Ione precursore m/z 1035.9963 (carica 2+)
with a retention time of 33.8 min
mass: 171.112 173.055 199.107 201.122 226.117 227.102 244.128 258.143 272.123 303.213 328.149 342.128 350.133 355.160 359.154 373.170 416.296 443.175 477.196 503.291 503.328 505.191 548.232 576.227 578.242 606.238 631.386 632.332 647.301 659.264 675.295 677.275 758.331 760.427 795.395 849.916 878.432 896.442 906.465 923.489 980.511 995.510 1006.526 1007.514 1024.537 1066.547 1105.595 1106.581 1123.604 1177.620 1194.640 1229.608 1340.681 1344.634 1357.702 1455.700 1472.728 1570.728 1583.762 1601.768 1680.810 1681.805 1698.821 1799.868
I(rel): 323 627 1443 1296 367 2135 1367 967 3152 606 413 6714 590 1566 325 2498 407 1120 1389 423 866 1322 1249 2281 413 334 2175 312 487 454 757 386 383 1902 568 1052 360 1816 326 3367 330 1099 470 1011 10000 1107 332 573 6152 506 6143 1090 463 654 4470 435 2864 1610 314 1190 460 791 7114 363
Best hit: DGVTPEDYAVTYEQSIRK
Confidence: high
Other contenders: none found
Elemental formula: C90H139N23O33
Precursor error: -6.0 ppm
Explained intensity: 85%
Bonds covered: 15 of 17
Protein's organism: Flavobacterium johnsoniae
Neutral mass: 2069.978 Da
Labelled peaks: y2 = 303.213, y3 = 416.296, y4 = 503.328, y5 = 631.386, y6 = 760.427, y7 = 923.489, y8 = 1024.537, y9 = 1123.604, y10 = 1194.640, y11 = 1357.702, y12 = 1472.728, y13 = 1601.768, y14 = 1698.821, y14++ = 849.916, y15 = 1799.868, b2 = 173.055, b3 = 272.123, b4 = 373.170, y7-NH3 = 906.465, y8-H2O = 1006.526, y8-NH3 = 1007.514, y9-H2O = 1105.595, y9-NH3 = 1106.581, y10-NH3 = 1177.620, y11-NH3 = 1340.681, y12-NH3 = 1455.700, y13-H2O = 1583.762, y14-H2O = 1680.810, y14-NH3 = 1681.805, b4-H2O = 355.160, a3 = 244.128, internal AV = 171.112, internal TP = 199.107, internal VT = 201.122, internal PE = 227.102, internal GVT = 258.143, internal TPE = 328.149, internal PED = 342.128, internal DYA = 350.133, internal TPED = 443.175, internal PEDY = 505.191, internal PEDYA = 576.227, internal PEDYAV = 675.295

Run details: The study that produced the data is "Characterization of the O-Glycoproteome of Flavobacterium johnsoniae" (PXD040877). organism=Flavobacterium johnsoniae UW101. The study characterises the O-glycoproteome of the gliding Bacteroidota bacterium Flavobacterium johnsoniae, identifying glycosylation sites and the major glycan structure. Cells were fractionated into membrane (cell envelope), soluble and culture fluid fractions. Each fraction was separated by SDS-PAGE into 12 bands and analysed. The sample: strain: UW101; material: soluble fraction; extract: SDS-PAGE gel bands, trypsin digest. Protein digestion was performed with trypsin. Spectra from Orbitrap Fusion Lumos.